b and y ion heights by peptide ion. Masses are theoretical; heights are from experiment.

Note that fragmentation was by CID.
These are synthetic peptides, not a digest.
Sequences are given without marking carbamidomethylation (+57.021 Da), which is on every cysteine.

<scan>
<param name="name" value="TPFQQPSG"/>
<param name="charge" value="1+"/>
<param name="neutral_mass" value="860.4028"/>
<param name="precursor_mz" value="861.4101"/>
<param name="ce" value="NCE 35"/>
<peak_list>
  <Peak mass="260.124" h="2" assignment="y3"/>
  <Peak mass="346.176" h="4" assignment="b3"/>
  <Peak mass="388.183" h="5" assignment="y4"/>
  <Peak mass="474.235" h="16" assignment="b4"/>
  <Peak mass="516.241" h="4" assignment="y5"/>
  <Peak mass="602.293" h="100" assignment="b5"/>
  <Peak mass="663.310" h="5" assignment="y6"/>
  <Peak mass="699.346" h="3" assignment="b6"/>
  <Peak mass="760.362" h="4" assignment="y7"/>
  <Peak mass="786.378" h="6" assignment="b7"/>
</peak_list>
</scan>

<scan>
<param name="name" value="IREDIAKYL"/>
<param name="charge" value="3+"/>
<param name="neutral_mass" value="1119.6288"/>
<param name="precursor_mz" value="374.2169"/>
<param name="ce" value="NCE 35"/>
<peak_list>
  <Peak mass="132.102" h="1" assignment="y1"/>
  <Peak mass="200.121" h="4" assignment="b3²⁺"/>
  <Peak mass="257.635" h="24" assignment="b4²⁺"/>
  <Peak mass="270.192" h="4" assignment="b2"/>
  <Peak mass="295.165" h="4" assignment="y2"/>
  <Peak mass="304.194" h="8" assignment="y5²⁺"/>
  <Peak mass="314.177" h="22" assignment="b5²⁺"/>
  <Peak mass="349.695" h="6" assignment="b6²⁺"/>
  <Peak mass="361.708" h="1" assignment="y6²⁺"/>
  <Peak mass="399.235" h="3" assignment="b3"/>
  <Peak mass="413.743" h="1" assignment="b7²⁺"/>
  <Peak mass="423.260" h="19" assignment="y3"/>
  <Peak mass="426.229" h="1" assignment="y7²⁺"/>
  <Peak mass="494.297" h="100" assignment="y4"/>
  <Peak mass="495.274" h="43" assignment="b8²⁺"/>
  <Peak mass="504.280" h="15" assignment="y8²⁺"/>
  <Peak mass="514.262" h="54" assignment="b4"/>
  <Peak mass="607.381" h="3" assignment="y5"/>
  <Peak mass="627.346" h="10" assignment="b5"/>
  <Peak mass="698.383" h="1" assignment="b6"/>
  <Peak mass="722.408" h="1" assignment="y6"/>
  <Peak mass="826.478" h="2" assignment="b7"/>
  <Peak mass="851.451" h="1" assignment="y7"/>
</peak_list>
</scan>

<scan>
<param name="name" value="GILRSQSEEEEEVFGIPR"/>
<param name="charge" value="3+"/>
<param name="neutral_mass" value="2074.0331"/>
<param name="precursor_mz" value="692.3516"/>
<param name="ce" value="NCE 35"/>
<peak_list>
  <Peak mass="264.169" h="1" assignment="b5²⁺"/>
  <Peak mass="272.172" h="38" assignment="y2"/>
  <Peak mass="284.197" h="1" assignment="b3"/>
  <Peak mass="295.176" h="1" assignment="y5²⁺"/>
  <Peak mass="328.198" h="1" assignment="b6²⁺"/>
  <Peak mass="385.256" h="12" assignment="y3"/>
  <Peak mass="409.232" h="1" assignment="y7²⁺"/>
  <Peak mass="436.235" h="1" assignment="b8²⁺"/>
  <Peak mass="440.298" h="2" assignment="b4"/>
  <Peak mass="442.277" h="44" assignment="y4"/>
  <Peak mass="500.757" h="2" assignment="b9²⁺"/>
  <Peak mass="527.330" h="5" assignment="b5"/>
  <Peak mass="538.275" h="1" assignment="y9²⁺"/>
  <Peak mass="565.278" h="4" assignment="b10²⁺"/>
  <Peak mass="589.346" h="40" assignment="y5"/>
  <Peak mass="602.796" h="3" assignment="y10²⁺"/>
  <Peak mass="629.799" h="6" assignment="b11²⁺"/>
  <Peak mass="655.389" h="3" assignment="b6"/>
  <Peak mass="667.317" h="2" assignment="y11²⁺"/>
  <Peak mass="688.414" h="4" assignment="y6"/>
  <Peak mass="694.320" h="1" assignment="b12²⁺"/>
  <Peak mass="710.833" h="1" assignment="y12²⁺"/>
  <Peak mass="742.421" h="1" assignment="b7"/>
  <Peak mass="743.855" h="60" assignment="b13²⁺"/>
  <Peak mass="817.389" h="54" assignment="b14²⁺"/>
  <Peak mass="817.457" h="54" assignment="y7"/>
  <Peak mass="818.378" h="19" assignment="y14²⁺"/>
  <Peak mass="845.900" h="22" assignment="b15²⁺"/>
  <Peak mass="871.463" h="2" assignment="b8"/>
  <Peak mass="896.429" h="1" assignment="y15²⁺"/>
  <Peak mass="902.442" h="100" assignment="b16²⁺"/>
  <Peak mass="946.499" h="2" assignment="y8"/>
  <Peak mass="950.968" h="1" assignment="b17²⁺"/>
  <Peak mass="952.971" h="1" assignment="y16²⁺"/>
  <Peak mass="1000.506" h="1" assignment="b9"/>
  <Peak mass="1009.513" h="1" assignment="y17²⁺"/>
  <Peak mass="1075.542" h="1" assignment="y9"/>
  <Peak mass="1129.548" h="1" assignment="b10"/>
  <Peak mass="1204.584" h="1" assignment="y10"/>
  <Peak mass="1258.591" h="1" assignment="b11"/>
  <Peak mass="1387.634" h="1" assignment="b12"/>
  <Peak mass="1486.702" h="1" assignment="b13"/>
</peak_list>
</scan>